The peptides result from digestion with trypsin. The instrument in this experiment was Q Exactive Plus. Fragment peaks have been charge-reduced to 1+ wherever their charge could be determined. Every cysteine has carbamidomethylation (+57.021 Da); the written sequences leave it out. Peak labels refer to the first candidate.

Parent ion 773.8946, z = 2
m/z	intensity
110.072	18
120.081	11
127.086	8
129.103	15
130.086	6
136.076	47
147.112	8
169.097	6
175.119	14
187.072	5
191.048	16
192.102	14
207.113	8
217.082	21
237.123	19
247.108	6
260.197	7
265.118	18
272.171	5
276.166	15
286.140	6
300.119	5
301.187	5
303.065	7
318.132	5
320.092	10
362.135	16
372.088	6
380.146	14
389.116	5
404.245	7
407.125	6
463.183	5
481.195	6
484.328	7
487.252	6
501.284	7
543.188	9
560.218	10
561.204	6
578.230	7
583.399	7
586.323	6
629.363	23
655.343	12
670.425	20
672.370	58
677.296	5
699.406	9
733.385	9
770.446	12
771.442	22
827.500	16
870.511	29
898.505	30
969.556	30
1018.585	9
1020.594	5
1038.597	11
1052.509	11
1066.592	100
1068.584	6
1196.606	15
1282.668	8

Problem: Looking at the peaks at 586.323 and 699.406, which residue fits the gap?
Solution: Subtraction gives 113.083, which matches the residue mass of leucine or isoleucine (L/I) (113.084).

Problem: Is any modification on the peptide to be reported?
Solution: The answer is no.

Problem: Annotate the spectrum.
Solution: 175.119: y_1, 272.171: y_2, 586.323: y_6, 699.406: y_7, 770.446: y_8, 898.505: y_10, 969.556: y_11, 1066.592: y_12, 1282.668: y_14, 265.118: b_2, 380.146: b_3, 481.195: b_4, 247.108: b_2-H2O, 362.135: b_3-H2O, 463.183: b_4-H2O, 237.123: a_2, 136.076: Imm-Y

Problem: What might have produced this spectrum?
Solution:
1. YTDTPAGAALVSAGPR (99%)

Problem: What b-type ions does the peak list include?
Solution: b2, b3 and b4.

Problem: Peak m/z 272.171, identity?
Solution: The peak at m/z 272.171 belongs to y_2, i.e. the last 2 residues (PR), charge 1+.

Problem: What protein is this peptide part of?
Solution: Phosphoenolpyruvate carboxykinase (ATP) (pckA, A0ABD0BQ82), residues 523 to 538.

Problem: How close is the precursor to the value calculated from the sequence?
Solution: Calculated m/z: 773.8966; error: -2.6 ppm.